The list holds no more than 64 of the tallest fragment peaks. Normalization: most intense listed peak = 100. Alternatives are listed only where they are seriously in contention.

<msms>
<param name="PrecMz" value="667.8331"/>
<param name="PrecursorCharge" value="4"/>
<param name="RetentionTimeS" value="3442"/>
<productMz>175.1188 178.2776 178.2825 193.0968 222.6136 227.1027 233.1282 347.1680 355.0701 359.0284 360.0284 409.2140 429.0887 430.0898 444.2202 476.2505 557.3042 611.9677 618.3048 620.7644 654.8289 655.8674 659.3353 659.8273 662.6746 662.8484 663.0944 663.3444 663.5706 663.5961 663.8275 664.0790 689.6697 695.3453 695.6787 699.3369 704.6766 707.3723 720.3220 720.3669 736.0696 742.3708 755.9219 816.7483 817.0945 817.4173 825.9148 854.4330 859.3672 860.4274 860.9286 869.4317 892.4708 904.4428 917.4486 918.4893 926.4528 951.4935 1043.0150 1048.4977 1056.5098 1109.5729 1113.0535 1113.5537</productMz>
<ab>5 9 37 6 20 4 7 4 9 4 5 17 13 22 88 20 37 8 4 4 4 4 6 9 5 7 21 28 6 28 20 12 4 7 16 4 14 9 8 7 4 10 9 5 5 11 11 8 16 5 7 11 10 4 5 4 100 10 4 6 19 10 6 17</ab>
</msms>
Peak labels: 175.1188 (y1), 347.1680 (y3), 444.2202 (y4), 222.6136 (y4(2+)), 557.3042 (y5), 720.3669 (y6), 817.4173 (y7), 409.2140 (y7(2+)), 854.4330 (y15(2+)), 816.7483 (y21(3+)), 825.9148 (b14(2+)), 869.4317 (b15(2+)), 926.4528 (b16(2+)), 1056.5098 (b18(2+)), 704.6766 (b18(3+)), 1113.0535 (b19(2+)), 742.3708 (b19(3+)), 860.4274 (b15-H2O(2+)), 917.4486 (b16-H2O(2+)), 193.0968 (a2), 663.5706 (prec-NH3(4+)), 860.9286 (b15-H2O(2+) M+1)
Shortlist:
1) GYLNRDELTADRFVSNPYLPGDR (90%)
Modified residues: none | Monoisotopic mass: 2667.3041 Da | Share of listed intensity explained: 48% | Backbone bonds with an ion: 10 of 22 | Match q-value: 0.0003 | Protein: Plipastatin synthase subunit B (ppsB, P39846)

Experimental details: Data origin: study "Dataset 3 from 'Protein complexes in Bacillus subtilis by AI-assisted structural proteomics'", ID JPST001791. Species of origin: Bacillus subtilis subsp. subtilis str. 168. Sample conditions: strain: 168; material: cells, soluble proteome; treatment: in-cell crosslinking with DSSO; extract: crosslinked peptides enriched by cation exchange and size exclusion chromatography. The digesting enzyme was trypsin. The mass spectrometer used for acquisition was Orbitrap Fusion Lumos.